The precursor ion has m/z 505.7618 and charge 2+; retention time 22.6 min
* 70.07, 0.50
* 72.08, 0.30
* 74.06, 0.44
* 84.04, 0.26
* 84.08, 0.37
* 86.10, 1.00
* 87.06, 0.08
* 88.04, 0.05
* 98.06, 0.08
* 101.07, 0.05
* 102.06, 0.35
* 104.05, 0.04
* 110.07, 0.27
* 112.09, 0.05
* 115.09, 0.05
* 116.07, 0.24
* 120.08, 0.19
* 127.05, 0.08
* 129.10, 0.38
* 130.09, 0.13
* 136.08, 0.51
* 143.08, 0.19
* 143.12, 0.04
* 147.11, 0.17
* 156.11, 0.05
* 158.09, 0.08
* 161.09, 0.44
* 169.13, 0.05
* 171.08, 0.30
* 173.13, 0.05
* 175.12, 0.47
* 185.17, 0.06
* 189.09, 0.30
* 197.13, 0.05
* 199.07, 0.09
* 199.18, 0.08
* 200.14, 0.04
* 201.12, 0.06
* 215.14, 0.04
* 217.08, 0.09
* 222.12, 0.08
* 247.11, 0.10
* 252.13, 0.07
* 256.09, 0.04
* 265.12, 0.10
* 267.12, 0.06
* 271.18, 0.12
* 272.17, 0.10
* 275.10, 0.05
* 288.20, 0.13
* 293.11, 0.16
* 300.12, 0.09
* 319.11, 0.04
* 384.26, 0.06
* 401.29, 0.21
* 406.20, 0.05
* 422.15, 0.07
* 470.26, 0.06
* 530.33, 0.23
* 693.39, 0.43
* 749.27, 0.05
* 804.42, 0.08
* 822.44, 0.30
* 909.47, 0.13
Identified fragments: 74.06 (a1+); 84.04 (imm(E-H2O)); 86.10 (imm(L/I)); 102.06 (imm(E)); 112.09 (imm(R-NH3)); 136.08 (imm(Y)); 158.09 (y1-NH3+); 161.09 (a2+); 171.08 (b2-H2O+); 175.12 (y1+); 189.09 (b2+); 199.07 (internal SE-H2O); 217.08 (internal SE); 265.12 (internal EY-CO); 271.18 (y2-NH3+); 275.10 (internal EY-H2O); 288.20 (y2+); 293.11 (internal EY); 300.12 (b3-H2O+); 384.26 (y3-NH3+); 401.29 (y3+); 406.20 (internal YEI); 422.15 (internal EYE); 530.33 (y4+); 693.39 (y5+); 804.42 (y6-H2O+); 822.44 (y6+); 909.47 (y7+)
Putative peptide: TSEYEIIR
How sure: 0.99
Also possible: none close
Theoretical neutral mass: 1009.5080 Da
Precursor mass error: +1.0 ppm
Source protein: Phenylalanine--tRNA ligase beta subunit (PF3D7_1104000, Q8IIW2)
Observed mass: 1009.509 Da
Order taken from the database: none

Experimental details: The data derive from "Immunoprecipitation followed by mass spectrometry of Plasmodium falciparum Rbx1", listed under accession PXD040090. Origin (species): Plasmodium falciparum 3D7. Experimental condition: genotype: episomal PfRbx1-myc expression; treatment: Myc-Trap immunoprecipitation; extract: anti-Myc immunoprecipitate eluate. Enzyme used for proteolysis: trypsin. Measured on Q Exactive HF (HCD).